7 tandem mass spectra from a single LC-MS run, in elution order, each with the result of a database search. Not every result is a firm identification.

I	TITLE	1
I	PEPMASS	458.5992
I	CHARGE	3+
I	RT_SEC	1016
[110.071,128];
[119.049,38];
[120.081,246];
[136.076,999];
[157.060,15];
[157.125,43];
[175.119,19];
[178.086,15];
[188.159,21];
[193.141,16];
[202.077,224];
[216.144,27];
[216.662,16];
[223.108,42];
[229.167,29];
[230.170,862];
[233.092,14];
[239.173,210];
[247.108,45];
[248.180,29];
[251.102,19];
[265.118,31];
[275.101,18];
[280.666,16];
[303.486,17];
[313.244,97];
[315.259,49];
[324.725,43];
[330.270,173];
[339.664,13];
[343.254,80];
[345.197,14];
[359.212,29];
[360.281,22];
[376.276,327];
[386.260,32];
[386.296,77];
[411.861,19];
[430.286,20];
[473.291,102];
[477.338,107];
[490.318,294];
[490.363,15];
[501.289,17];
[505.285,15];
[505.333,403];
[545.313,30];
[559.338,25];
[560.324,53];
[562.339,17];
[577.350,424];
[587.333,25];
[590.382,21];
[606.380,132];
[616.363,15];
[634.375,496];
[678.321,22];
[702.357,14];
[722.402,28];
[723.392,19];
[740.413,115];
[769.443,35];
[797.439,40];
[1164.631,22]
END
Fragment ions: 136.076 = Y immonium, 230.170 = tag ion, 634.375 = b3, 577.350 = y3, 505.333 = b2, 376.276 = y1, 490.318 = y2, 120.081 = F immonium, 330.270 = a1, 606.380 = a3, 740.413 = y4, 477.338 = a2, 473.291 = y2-NH3, 560.324 = y3-NH3, 223.108 = internal YS-CO, 797.439 = b4, 769.443 = a4, 722.402 = y4-H2O, 559.338 = y3-H2O, 251.102 = internal YS, 723.392 = y4-NH3, 280.666 = y3-NH3^2+, 616.363 = b3-H2O, 233.092 = internal YS-H2O
Peptide candidates: {"K(tmt)FEYSNK(tmt)": "80%", "(tmt)-KFEYSNK(tmt)": "5%"}
Measured neutral mass: 1372.776 Da

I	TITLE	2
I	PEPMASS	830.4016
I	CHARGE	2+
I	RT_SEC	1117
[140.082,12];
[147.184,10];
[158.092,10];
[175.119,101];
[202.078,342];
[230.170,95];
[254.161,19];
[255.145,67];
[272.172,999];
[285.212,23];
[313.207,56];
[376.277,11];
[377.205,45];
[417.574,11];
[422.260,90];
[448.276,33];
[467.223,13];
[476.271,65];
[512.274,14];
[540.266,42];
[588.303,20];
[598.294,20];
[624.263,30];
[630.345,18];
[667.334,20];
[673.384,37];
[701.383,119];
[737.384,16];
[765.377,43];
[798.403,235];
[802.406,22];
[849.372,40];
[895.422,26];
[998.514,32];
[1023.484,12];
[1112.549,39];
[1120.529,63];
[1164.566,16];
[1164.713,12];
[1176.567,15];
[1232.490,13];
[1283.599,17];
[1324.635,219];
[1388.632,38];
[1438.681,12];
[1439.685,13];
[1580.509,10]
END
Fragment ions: 272.172 = y2, 798.403 = precursor-CH4SO^2+, 1324.635 = b11-CH4SO, 701.383 = b5-CH4SO, 175.119 = y1, 230.170 = tag ion, 255.145 = y2-NH3, 476.271 = b2-CH4SO, 1120.529 = y11, 377.205 = b1, 765.377 = b5, 540.266 = b2, 1112.549 = b9-CH4SO, 1388.632 = b11, 998.514 = b8-CH4SO, 624.263 = internal PAQ(deam)NPD, 895.422 = y8, 598.294 = y5, 254.161 = y2-H2O, 630.345 = b4-CH4SO, 1283.599 = y12, 737.384 = a5, 1176.567 = b9, 512.274 = a2, 467.223 = y4-NH3, 1023.484 = y10, 158.092 = y1-NH3
Peptide candidates: {"(tmt)-M(ox)YPGAPAQ(deam)NPDPR": "90%", "(tmt)-M(ox)YPGAPAQN(deam)PDPR": "5%"}
Calculated monoisotopic mass: 1658.7925 Da | Measured neutral mass: 1658.789 Da

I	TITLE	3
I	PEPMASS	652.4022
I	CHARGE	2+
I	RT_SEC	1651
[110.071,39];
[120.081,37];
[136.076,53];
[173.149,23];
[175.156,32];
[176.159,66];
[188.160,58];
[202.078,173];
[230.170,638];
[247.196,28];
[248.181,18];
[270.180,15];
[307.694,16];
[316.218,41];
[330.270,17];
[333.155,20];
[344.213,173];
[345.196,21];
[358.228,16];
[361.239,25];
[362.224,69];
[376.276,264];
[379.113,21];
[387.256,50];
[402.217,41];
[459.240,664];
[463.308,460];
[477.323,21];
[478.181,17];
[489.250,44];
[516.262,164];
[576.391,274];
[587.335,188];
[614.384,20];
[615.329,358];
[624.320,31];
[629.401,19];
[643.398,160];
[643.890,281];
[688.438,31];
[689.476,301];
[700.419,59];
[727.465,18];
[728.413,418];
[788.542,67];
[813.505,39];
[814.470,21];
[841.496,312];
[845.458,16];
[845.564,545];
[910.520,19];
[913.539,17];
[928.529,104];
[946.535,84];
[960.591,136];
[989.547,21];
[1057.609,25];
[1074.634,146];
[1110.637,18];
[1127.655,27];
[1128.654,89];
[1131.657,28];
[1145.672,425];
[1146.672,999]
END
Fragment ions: 459.240 = b2, 230.170 = tag ion, 845.564 = y6, 463.308 = y2, 728.413 = b5, 615.329 = b4, 841.496 = b6, 689.476 = y4, 643.890 = precursor-NH3^2+, 576.391 = y3, 376.276 = y1, 587.335 = a4, 344.213 = b1, 516.262 = b3, 643.398 = precursor-H2O^2+, 960.591 = y7, 928.529 = b7, 788.542 = y5, 700.419 = a5, 316.218 = a1, 813.505 = a6, 910.520 = b7-H2O, 270.180 = internal GVL
Peptide candidates: {"(tmt)-NN(deam)GVLISK(tmt)": "99%"}
Calculated monoisotopic mass: 1302.7913 Da | Measured neutral mass: 1302.790 Da

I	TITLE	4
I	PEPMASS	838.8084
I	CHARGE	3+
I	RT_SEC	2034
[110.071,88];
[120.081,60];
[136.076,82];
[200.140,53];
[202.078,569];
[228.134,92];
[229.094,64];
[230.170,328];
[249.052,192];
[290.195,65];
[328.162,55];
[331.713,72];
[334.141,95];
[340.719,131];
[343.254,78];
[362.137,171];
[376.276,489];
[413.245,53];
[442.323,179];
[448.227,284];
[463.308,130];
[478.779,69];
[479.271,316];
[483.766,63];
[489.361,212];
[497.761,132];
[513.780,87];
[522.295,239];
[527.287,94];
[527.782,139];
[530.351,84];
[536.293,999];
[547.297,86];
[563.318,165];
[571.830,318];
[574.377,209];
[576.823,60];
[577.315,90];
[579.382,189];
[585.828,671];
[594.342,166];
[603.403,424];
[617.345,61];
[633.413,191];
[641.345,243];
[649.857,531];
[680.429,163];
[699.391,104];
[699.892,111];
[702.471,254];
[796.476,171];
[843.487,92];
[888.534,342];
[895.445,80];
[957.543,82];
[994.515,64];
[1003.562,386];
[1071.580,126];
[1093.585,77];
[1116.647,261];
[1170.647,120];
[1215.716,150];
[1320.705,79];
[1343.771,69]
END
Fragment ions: 536.293 = b7^2+, 585.828 = b8^2+, 649.857 = b9^2+, 376.276 = y1, 603.403 = y3, 1003.562 = y7, 888.534 = y6, 230.170 = tag ion, 479.271 = b6^2+, 1116.647 = y8, 702.471 = y4, 641.345 = b9-NH3^2+, 489.361 = y2, 579.382 = b3, 442.323 = b2, 680.429 = b4, 1215.716 = y9, 527.782 = b7-NH3^2+, 340.719 = b4^2+, 1071.580 = b7, 1170.647 = b8, 699.892 = b10^2+ 13C, 699.391 = b10^2+, 527.287 = b7-H2O^2+, 228.134 = internal VQ, 843.487 = b5, 577.315 = b8-NH3^2+, 110.071 = H immonium, 957.543 = b6, 136.076 = Y immonium, 343.254 = b1, 331.713 = b4-H2O^2+, 1343.771 = y10, 290.195 = b3^2+, 229.094 = internal NN, 576.823 = b8-H2O^2+, 328.162 = internal NNV, 413.245 = b5-H2O^2+, 200.140 = internal VQ-CO
Peptide candidates: {"(tmt)-LVHTYNNVQVIDGEVNLK(tmt) with an M+1 precursor": "99%"}
Calculated monoisotopic mass: 2512.4055 Da | Measured neutral mass: 2513.403 Da (M+1 peak)

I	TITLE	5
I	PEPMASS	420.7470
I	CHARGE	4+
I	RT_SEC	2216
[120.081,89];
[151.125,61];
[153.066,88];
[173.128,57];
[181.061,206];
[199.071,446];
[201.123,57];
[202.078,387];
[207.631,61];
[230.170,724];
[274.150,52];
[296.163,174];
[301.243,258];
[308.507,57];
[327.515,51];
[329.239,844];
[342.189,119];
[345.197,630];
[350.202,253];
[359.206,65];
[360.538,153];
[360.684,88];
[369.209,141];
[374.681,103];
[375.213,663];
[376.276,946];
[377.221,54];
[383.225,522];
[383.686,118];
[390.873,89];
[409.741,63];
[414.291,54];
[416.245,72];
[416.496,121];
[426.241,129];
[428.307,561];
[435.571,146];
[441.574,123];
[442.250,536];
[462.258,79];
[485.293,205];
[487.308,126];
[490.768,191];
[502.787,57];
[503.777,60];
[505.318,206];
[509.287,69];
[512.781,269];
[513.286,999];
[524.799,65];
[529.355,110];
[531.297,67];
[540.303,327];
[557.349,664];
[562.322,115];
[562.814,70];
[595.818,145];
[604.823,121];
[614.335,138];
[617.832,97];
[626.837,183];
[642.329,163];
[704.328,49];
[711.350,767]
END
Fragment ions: 376.276 = y1, 329.239 = b1, 230.170 = tag ion, 557.349 = b3, 428.307 = b2, 512.781 = y7^2+, 301.243 = a1, 626.837 = y9^2+, 642.329 = y3, 416.496 = precursor-H2O^4+ 13C, 529.355 = a3, 617.832 = y9-H2O^2+, 462.258 = y6^2+, 416.245 = precursor-H2O^4+, 503.777 = y7-H2O^2+
Peptide candidates: {"(tmt)-VVEVTIPAVEK(tmt), carrying a calcium ion in place of two protons (+37.947 Da) at an undetermined site": "90%"}
Measured neutral mass: 1678.959 Da

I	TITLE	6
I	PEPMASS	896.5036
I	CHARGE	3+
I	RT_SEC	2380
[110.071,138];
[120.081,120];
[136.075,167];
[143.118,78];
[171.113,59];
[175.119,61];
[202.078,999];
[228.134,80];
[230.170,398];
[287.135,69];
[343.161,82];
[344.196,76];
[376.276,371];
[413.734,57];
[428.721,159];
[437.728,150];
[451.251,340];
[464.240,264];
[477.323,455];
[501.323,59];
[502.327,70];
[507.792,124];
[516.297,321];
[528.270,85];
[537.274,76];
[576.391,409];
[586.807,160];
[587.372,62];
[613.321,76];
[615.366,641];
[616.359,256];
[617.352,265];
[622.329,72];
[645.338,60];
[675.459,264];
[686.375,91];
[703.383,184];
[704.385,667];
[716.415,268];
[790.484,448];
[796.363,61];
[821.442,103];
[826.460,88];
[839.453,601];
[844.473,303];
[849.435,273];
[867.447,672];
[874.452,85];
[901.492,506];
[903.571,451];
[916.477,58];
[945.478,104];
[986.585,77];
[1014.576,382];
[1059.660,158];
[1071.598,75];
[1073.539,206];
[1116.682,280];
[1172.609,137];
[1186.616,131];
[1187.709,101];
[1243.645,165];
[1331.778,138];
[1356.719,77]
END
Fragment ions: 615.366 = b5, 901.492 = b8, 477.323 = y2, 903.571 = y6, 790.484 = y5, 576.391 = y3, 230.170 = tag ion, 1014.576 = b9, 376.276 = y1, 516.297 = b4, 844.473 = b7, 1116.682 = y9, 716.415 = b6, 675.459 = y4, 1243.645 = b12, 1059.660 = y8, 1331.778 = y12, 1186.616 = b11, 1187.709 = y10, 826.460 = b7-H2O, 343.161 = internal GIGD, 228.134 = internal GIG, 143.118 = internal AV-CO, 1356.719 = b13, 986.585 = a9, 1071.598 = b10, 287.135 = internal TQG, 587.372 = a5, 171.113 = internal AV
Peptide candidates: {"(tmt)-GSAAVTQGIGDGLGSAGGVIN(deam)VVTK(tmt)": "99%"}
Calculated monoisotopic mass: 2686.4907 Da | Measured neutral mass: 2686.489 Da

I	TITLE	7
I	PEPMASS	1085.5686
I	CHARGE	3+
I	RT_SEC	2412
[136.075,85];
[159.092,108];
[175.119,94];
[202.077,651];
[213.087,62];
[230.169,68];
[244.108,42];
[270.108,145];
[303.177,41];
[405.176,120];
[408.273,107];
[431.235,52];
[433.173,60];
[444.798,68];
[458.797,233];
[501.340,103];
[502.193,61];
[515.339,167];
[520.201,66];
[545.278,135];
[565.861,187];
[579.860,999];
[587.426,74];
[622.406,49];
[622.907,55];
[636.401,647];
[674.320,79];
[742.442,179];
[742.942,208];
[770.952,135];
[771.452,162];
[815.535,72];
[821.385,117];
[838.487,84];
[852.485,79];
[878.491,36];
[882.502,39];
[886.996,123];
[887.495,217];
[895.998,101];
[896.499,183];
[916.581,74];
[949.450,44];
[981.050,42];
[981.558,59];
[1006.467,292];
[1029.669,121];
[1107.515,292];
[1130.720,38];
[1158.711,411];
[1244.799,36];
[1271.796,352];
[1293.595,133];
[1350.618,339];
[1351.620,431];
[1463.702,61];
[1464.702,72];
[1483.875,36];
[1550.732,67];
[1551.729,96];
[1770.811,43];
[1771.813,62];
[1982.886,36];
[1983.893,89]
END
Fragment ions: 579.860 = b6^2+, 636.401 = b7^2+, 1351.620 = y11 13C, 1158.711 = b6, 1271.796 = b7, 1350.618 = y11, 1107.515 = y9, 1006.467 = y8, 458.797 = b4^2+, 887.495 = b12-H2O^2+ 13C, 742.942 = b9^2+ 13C, 896.499 = b12^2+ 13C, 742.442 = b9^2+, 515.339 = b5^2+, 771.452 = b10^2+ 13C, 270.108 = internal PDG, 545.278 = y4, 770.952 = b10^2+, 1293.595 = y10, 886.996 = b12-H2O^2+, 1029.669 = b5, 405.176 = internal QFE, 821.385 = y6, 159.092 = W immonium, 408.273 = b3^2+, 895.998 = b12^2+, 1551.729 = y13 13C, 175.119 = y1, 1983.893 = y17 13C, 136.075 = Y immonium, 674.320 = y5, 852.485 = b11^2+, 587.426 = b1, 916.581 = b4, 1464.702 = y12 13C, 815.535 = b3, 230.169 = tag ion, 1550.732 = y13, 520.201 = internal PDGYS, 1771.813 = y15 13C, 213.087 = internal PD, 1463.702 = y12, 433.173 = internal PDGY, 981.558 = b14^2+ 13C, 431.235 = y3, 949.450 = y7, 1770.811 = y15, 981.050 = b14^2+, 244.108 = internal GW, 303.177 = y2, 1130.720 = a6, 1982.886 = y17, 1483.875 = b9
Peptide candidates: {"(tmt)-K(tmt)VETIELPDGYSIGWTGQFENQQR with an M+1 precursor": "99%"}
Calculated monoisotopic mass: 3252.6821 Da | Measured neutral mass: 3253.684 Da (M+1 peak)

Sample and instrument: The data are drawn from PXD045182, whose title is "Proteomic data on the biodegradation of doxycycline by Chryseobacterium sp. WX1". The sample was taken from Chryseobacterium sp. P567. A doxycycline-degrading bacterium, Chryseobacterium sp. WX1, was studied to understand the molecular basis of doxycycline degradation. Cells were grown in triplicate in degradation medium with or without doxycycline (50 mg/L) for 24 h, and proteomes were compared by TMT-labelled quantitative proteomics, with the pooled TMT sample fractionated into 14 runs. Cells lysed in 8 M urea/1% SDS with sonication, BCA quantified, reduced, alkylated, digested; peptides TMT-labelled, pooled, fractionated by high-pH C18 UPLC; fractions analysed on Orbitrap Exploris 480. Experimental condition: strain: WX1; material: cells; time: 24 h; medium: doxycycline degradation medium. Proteolysis: trypsin. Instrument: Orbitrap Exploris 480; fragmentation: HCD.